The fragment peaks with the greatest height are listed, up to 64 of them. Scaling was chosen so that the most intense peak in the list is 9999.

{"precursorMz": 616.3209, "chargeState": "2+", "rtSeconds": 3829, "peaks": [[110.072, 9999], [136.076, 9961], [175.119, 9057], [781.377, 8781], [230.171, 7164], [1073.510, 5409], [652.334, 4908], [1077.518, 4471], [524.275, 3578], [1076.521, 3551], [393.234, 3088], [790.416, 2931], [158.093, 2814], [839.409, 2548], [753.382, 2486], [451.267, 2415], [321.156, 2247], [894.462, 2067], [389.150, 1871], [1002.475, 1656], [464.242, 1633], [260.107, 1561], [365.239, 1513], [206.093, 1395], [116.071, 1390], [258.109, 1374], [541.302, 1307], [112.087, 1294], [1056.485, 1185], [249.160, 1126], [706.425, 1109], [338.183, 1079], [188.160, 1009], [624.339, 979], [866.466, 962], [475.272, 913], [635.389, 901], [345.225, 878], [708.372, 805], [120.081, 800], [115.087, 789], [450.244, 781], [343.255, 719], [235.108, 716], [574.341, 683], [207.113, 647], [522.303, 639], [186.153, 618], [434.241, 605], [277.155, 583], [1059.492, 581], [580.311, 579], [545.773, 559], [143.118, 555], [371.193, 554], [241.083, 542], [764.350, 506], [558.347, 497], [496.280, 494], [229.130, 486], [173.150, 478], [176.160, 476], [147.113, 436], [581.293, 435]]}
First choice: [TMT6plex]-YMQELYR (confident)
Mods: a TMT 6/10/11-plex tag on the N-terminus
Error: +0.2 ppm
Bonds covered: 6 of 6
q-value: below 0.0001
From protein: Large ribosomal subunit protein eL15 (RpL15, O17445)
Precursor neutral mass: 1230.627 Da
Stretches of unproven order: none
Interpreted peaks:
m/z 175.119: y1
m/z 338.183: y2
m/z 451.267: y3
m/z 580.311: y4
m/z 708.372: y5
m/z 839.409: y6
m/z 393.234: b1
m/z 524.275: b2
m/z 652.334: b3
m/z 781.377: b4
m/z 894.462: b5
m/z 158.093: y1-17
m/z 321.156: y2-17
m/z 434.241: y3-17
m/z 764.350: b4-17
m/z 365.239: a1
m/z 496.280: a2
m/z 624.339: a3
m/z 753.382: a4
m/z 866.466: a5
m/z 249.160: internal-LY-28
m/z 258.109: internal-QE
m/z 260.107: internal-MQ
m/z 277.155: internal-LY
m/z 371.193: internal-QEL
m/z 389.150: internal-MQE
m/z 112.087: R-17 immonium
m/z 136.076: Y immonium
m/z 230.171: whole tag

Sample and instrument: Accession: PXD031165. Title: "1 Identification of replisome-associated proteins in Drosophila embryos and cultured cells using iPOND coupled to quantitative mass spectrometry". The origin of the sample is Drosophila melanogaster. iPOND (isolation of proteins on nascent DNA) coupled to TMT quantitative proteomics was used to identify replication fork-associated proteins in post-MZT Drosophila embryos and cultured S2 cells. EdU pulse-labelled samples were compared with thymidine chase controls across biological replicates multiplexed in one TMT experiment per system. Experimental condition: extract: iPOND streptavidin pull-down of EdU-labelled nascent chromatin; multiplexed conditions: EdU pulse and thymidine chase replicates. Cleaved with trypsin. Which fragmentation method? HCD.